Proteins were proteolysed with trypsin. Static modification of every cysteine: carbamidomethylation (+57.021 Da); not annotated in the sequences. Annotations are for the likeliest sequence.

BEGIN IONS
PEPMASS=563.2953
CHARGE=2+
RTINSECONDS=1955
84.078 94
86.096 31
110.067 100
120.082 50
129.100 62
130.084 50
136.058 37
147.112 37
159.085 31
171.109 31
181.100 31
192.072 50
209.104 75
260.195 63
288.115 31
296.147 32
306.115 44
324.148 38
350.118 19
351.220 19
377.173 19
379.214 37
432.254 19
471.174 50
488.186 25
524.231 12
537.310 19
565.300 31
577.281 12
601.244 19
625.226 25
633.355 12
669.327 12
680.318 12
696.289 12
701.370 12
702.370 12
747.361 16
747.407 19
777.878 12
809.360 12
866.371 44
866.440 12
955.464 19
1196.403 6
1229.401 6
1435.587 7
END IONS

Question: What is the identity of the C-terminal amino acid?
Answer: Lysine, symbol K.

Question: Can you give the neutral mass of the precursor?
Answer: 1124.576 Da [(m/z − 1.00728) × 2].

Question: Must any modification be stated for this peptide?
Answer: No, there is none to report.

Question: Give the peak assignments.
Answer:
| m/z | ion |
|---|---|
| 84.078 | imm. K-NH3 |
| 86.096 | imm. L/I |
| 129.100 | y1-H2O |
| 130.084 | y1-NH3 |
| 147.112 | y1 |
| 171.109 | b2 |
| 260.195 | y2 |
| 379.214 | b4 |
| 432.254 | y4 |
| 565.300 | b5 |
| 747.361 | y6 |
| 866.371 | b8 |
| 866.440 | y7-H2O |
| 955.464 | y8 |

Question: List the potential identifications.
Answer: GLAHWEGDLK (confidence 99%)

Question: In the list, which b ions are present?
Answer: b2, b4, b5 and b8.

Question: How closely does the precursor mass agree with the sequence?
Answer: Calc. m/z 563.2880, error +13.0 ppm.

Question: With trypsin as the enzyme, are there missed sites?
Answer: The peptide contains none.